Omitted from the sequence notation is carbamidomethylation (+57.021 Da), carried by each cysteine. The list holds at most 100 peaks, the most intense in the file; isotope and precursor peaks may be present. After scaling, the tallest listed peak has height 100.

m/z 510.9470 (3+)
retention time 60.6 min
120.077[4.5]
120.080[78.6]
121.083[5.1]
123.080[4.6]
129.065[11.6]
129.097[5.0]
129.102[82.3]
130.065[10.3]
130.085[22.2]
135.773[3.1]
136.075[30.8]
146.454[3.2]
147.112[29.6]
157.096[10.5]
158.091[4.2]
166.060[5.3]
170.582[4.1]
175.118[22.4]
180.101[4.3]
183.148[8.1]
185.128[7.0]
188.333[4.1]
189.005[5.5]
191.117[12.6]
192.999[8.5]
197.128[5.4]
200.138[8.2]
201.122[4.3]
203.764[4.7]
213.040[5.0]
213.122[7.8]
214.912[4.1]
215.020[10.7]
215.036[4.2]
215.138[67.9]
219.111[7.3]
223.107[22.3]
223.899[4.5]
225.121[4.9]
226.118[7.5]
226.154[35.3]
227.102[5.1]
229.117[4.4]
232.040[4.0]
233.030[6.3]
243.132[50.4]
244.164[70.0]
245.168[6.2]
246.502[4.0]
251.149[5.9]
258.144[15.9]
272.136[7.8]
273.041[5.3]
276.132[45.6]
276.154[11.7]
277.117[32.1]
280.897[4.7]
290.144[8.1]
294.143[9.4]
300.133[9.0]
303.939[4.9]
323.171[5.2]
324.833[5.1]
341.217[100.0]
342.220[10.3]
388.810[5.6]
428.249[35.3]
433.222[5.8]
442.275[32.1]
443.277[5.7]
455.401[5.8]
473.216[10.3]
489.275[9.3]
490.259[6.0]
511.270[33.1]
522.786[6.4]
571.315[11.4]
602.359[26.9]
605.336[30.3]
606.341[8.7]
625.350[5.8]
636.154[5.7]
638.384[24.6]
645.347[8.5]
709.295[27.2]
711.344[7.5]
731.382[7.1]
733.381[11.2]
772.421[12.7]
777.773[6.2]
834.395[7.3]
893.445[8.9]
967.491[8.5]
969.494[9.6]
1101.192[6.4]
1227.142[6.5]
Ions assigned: y1 +K 147.11, y2 +P 244.16, y3 +P 341.22, y4 +S 428.25, y6 +PL 638.38, y9^2+ +KDY 522.79, y10^2+ +P 571.32, b2 +LE 243.13, b7 893.45, y1-H2O 129.10, y1-NH3 130.09, y2-H2O 226.15, b2-H2O 225.12, a2 215.14, LS internal 201.12, EF internal 277.12, imm(F) 120.08, imm(Y) 136.08, imm(F) isotope 121.08, y2 isotope 245.17, y3 isotope 342.22
Best candidate: LEFPKDYPLSPPK (confident)
Calculated monoisotopic mass: 1529.8130 Da | Precursor mass error: +4.0 ppm | Explained intensity: 50% | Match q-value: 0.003 | Protein's organism: Saccharomyces cerevisiae | Neutral mass: 1529.819 Da

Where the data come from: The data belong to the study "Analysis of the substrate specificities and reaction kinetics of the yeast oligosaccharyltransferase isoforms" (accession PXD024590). This one is from Saccharomyces cerevisiae. Recorded for this sample: strain: BY4742 derivative; material: purified oligosaccharyltransferase complex; genotype: OST3 complex only (ost6 deletion, OST3 overexpression, OST4-1D4 tag); extract: tryptic peptides, EndoH deglycosylated. Peptides were produced with trypsin as the protease. Acquisition details: instrument Q Exactive, fragmentation HCD.